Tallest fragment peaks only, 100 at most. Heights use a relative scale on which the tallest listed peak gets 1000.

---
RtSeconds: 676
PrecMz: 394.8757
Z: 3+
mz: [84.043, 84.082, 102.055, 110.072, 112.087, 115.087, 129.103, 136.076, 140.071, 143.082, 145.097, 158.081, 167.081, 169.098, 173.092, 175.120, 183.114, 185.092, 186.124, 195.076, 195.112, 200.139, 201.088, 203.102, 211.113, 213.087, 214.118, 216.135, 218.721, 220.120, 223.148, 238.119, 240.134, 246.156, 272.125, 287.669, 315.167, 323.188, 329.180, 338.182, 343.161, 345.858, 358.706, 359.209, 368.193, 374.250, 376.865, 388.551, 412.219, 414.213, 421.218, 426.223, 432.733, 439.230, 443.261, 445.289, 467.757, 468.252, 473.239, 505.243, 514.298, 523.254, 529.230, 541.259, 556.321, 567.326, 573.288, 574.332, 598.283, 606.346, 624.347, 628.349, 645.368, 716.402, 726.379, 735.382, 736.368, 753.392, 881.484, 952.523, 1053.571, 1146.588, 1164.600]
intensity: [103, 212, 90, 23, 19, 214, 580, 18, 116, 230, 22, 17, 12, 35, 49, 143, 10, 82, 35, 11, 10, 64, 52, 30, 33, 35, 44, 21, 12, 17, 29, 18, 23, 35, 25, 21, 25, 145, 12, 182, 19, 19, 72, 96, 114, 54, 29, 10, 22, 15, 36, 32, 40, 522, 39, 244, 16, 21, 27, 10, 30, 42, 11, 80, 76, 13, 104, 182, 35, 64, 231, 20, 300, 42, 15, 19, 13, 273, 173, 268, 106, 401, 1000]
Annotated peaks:
ion	m/z
y1 +R	175.120
y2 +Y	338.182
y3 +T	439.230
y3++	220.120
y4 +K	567.326
y5 +G	624.347
y6 +E	753.392
y7 +K	881.484
y8 +A	952.523
y9 +T	1053.571
y3-H2O	421.218
y3-H2O++	211.113
y6-H2O	735.382
y6-NH3	736.368
y6-H2O++	368.193
y7-NH3++	432.733
y8-H2O++	467.757
y8-NH3++	468.252
b2-H2O	213.087
b4-H2O	412.219
b5-H2O	541.259
b6-H2O	598.283
b7-H2O	726.379
b8-H2O++	414.213
a1	102.055
a2	203.102
int KEG	315.167
int AKE	329.180
int KEGK	443.261
imm. E-H2O	84.043
imm. K-NH3	84.082
imm. R-NH3	112.087
imm. Y	136.076
ID: ETAKEGKTYR
Match probability: 0.99
Calculated monoisotopic mass: 1181.6041 Da
Precursor error: +1.0 ppm
Matched intensity: 38%
Species: Homo sapiens
Order not fixed by the main ion series: none

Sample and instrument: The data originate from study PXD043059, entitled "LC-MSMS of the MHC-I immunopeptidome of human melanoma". Species of origin: Homo sapiens. Tissue or cell lysis in CHAPS buffer, MHC I immunoprecipitation with W6/32 antibody beads, acid elution, C18 stage-tip peptide isolation; nanoLC-MS/MS on Orbitrap (Q Exactive HF / HF-X), positive mode, data-dependent acquisition. No protease was used to prepare these peptides.